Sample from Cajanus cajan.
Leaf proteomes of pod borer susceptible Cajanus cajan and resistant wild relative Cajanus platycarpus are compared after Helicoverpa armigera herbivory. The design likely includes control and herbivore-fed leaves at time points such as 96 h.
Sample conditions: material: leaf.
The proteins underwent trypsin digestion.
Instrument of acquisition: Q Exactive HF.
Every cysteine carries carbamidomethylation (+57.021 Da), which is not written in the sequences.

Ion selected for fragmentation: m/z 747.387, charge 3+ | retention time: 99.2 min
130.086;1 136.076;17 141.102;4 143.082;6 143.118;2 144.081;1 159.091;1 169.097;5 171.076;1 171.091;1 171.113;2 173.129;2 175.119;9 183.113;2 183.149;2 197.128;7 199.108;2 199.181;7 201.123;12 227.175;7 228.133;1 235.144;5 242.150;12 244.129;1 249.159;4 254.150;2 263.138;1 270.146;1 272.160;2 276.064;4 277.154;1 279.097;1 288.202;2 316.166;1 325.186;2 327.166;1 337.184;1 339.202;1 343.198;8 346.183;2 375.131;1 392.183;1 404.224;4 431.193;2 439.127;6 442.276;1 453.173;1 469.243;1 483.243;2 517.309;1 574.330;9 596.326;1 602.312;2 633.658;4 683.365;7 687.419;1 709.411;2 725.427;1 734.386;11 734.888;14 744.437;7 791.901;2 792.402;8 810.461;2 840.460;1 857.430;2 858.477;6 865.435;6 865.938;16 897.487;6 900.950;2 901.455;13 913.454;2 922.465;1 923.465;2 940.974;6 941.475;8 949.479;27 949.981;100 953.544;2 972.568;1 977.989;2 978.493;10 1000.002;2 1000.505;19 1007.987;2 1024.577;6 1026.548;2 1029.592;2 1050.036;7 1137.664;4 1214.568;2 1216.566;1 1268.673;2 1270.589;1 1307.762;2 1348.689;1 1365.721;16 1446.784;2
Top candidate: not identified
Measured neutral mass: 2239.139 Da